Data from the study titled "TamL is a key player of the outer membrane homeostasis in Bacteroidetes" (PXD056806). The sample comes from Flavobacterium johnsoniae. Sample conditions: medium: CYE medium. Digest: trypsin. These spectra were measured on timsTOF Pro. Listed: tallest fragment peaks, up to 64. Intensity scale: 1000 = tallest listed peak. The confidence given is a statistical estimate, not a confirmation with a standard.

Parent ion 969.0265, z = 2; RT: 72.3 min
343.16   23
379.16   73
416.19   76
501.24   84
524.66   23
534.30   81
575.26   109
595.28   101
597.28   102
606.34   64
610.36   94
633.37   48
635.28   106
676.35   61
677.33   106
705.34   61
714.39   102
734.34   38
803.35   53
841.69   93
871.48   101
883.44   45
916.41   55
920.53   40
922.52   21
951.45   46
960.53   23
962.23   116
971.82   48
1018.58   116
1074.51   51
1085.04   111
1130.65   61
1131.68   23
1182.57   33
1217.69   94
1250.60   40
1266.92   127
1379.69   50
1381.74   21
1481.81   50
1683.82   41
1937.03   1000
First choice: EVNITYSLPSSLVQKMK
Probability correct: 90%
PTMs: none; Theoretical neutral mass: 1936.0339 Da; Error: +2.3 ppm; Explained intensity: 37%; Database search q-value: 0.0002; Source protein: SusC-like TonB-dependent receptor (Fjoh_0403, A5FMY7); Protein positions: 1010-1026; Observed mass: 1936.038 Da; Order not shown by the fragments: E1-N3, T5-Y6, L8-P9, S10-L12, Q14-K17
Peak labels:
343.16   23 "b3"
379.16   73 "?"
416.19   76 "?"
501.24   84 "?"
524.66   23 "?"
534.30   81 "y4"
575.26   109 "?"
595.28   101 "?"
597.28   102 "?"
606.34   64 "?"
610.36   94 "?"
633.37   48 "y5"
635.28   106 "?"
676.35   61 "?"
677.33   106 "?"
705.34   61 "?"
714.39   102 "?"
734.34   38 "?"
803.35   53 "?"
841.69   93 "?"
871.48   101 "?"
883.44   45 "?"
916.41   55 "?"
920.53   40 "y8"
922.52   21 "?"
951.45   46 "?"
960.53   23 "prec-NH3++"
962.23   116 "?"
971.82   48 "?"
1018.58   116 "?"
1074.51   51 "?"
1085.04   111 "?"
1130.65   61 "y10"
1131.68   23 "?"
1182.57   33 "?"
1217.69   94 "y11"
1250.60   40 "?"
1266.92   127 "?"
1379.69   50 "?"
1381.74   21 "?"
1481.81   50 "y13"
1683.82   41 "?"
1937.03   1000 "prec"